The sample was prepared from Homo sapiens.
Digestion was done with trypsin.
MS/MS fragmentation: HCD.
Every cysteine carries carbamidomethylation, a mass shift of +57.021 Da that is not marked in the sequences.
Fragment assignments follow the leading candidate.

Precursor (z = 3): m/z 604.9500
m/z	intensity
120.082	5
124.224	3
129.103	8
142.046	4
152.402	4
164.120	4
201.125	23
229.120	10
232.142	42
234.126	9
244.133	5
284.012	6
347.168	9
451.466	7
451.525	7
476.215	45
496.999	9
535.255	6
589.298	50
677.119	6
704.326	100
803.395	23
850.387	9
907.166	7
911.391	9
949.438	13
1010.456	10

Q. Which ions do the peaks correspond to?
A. y2 +GR at 232.142; y3 +D at 347.168; y4 +E at 476.215; y5 +I at 589.298; y6 +D at 704.326; y7 +V at 803.395; y14 2+ at 850.387; b2 +ID at 229.120; b7 at 911.391; b8 +V at 1010.456; a2 at 201.125; int(DK) at 244.133

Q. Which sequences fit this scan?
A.
  IDM[Oxidation]DKYEVVDIEDGR, probability 90%

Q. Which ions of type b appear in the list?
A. b2, b7 and b8.

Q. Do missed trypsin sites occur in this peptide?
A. Missed after K5; count 1.

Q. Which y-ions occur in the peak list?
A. y2, y3, y4, y5, y6, y7 and y14.